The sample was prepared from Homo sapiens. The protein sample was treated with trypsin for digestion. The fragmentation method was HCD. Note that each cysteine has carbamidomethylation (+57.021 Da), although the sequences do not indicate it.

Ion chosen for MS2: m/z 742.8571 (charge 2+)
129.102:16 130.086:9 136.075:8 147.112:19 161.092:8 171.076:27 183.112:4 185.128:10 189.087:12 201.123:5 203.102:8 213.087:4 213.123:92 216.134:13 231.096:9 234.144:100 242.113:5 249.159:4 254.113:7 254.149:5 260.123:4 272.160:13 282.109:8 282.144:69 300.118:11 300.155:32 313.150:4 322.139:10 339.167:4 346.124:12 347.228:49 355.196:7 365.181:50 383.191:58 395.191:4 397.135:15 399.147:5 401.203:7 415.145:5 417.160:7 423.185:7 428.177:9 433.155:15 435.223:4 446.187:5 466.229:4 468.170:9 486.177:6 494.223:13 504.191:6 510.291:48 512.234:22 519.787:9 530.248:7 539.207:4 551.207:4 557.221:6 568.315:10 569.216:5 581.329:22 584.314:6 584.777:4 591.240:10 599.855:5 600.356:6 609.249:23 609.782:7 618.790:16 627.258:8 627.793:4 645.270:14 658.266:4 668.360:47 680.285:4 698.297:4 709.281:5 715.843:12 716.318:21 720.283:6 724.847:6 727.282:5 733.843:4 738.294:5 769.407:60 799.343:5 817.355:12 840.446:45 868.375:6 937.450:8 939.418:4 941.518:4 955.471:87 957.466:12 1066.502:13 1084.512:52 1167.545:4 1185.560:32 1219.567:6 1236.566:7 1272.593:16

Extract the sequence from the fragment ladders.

The precursor at m/z 742.8571 with charge 2+ has a neutral mass of 1483.700 Da.

y ladder as read from the C-terminus, with water plus a proton (19.018) as the base:
y1 147.112: +128.094 = K
y2 234.144: +87.032 = S
y3 347.228: +113.084 = L/I
y4 510.291: +163.063 = Y
y5 581.329: +71.038 = A
y6 668.360: +87.031 = S
y7 769.407: +101.047 = T
y8 840.446: +71.039 = A
y9 955.471: +115.025 = D
y10 1084.512: +129.041 = E
y11 1185.560: +101.048 = T
y12 1272.593: +87.033 = S
Subtract the last y ion from the whole peptide (MH+): 212.11 = residues not identified by this step

We read the b series from the N-terminus, starting from a proton (1.007):
b 213.123: +212.116 = residues not identified by this step
b 300.155: +87.032 = S
b 401.203: +101.048 = T
b 530.248: +129.045 = E
b 645.270: +115.022 = D
b 817.355: +172.085 = a mass that would fit A + T

Reading, N- to C-terminus: <gap 212.116>STEDATSAYLSK (unresolved stretches are given as masses). Mass does not tell L from I, so L stands for either.

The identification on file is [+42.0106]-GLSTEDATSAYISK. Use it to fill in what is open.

212.116 = [+42.0106]-GL (calculated 212.116)
Its calculated mass is 1483.704 Da, and the precursor gives 1483.700.

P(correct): 99%
Fragment matches: 129.102 y1-H2O, 130.086 y1-NH3, 136.075 imm Y, 147.112 y1, 161.092 int. ST-CO, 171.076 int. ST-H2O, 183.112 int. LS-H2O, 185.128 a2, 189.087 int. ST, 201.123 int. LS, 203.102 int. TE-CO, 213.087 int. TE-H2O, 213.123 b2, 216.134 y2-H2O, 231.096 int. TE, 234.144 y2, 242.113 int. ATS-H2O, 260.123 int. ATS, 272.160 a3, 282.144 b3-H2O, 300.155 b3, 322.139 int. SAY, 346.124 int. TED, 347.228 y3, 383.191 b4-H2O, 401.203 b4, 417.160 int. TEDA, 423.185 int. TSAY, 433.155 int. STED, 435.223 int. SAYI, 510.291 y4, 512.234 b5-H2O, 530.248 b5, 581.329 y5, 627.258 b6-H2O, 627.793 y12-H2O++, 645.270 b6, 668.360 y6, 698.297 b7-H2O, 769.407 y7, 799.343 b8-H2O, 817.355 b8, 840.446 y8, 955.471 y9, 1066.502 y10-H2O, 1084.512 y10, 1167.545 y11-H2O, 1185.560 y11, 1272.593 y12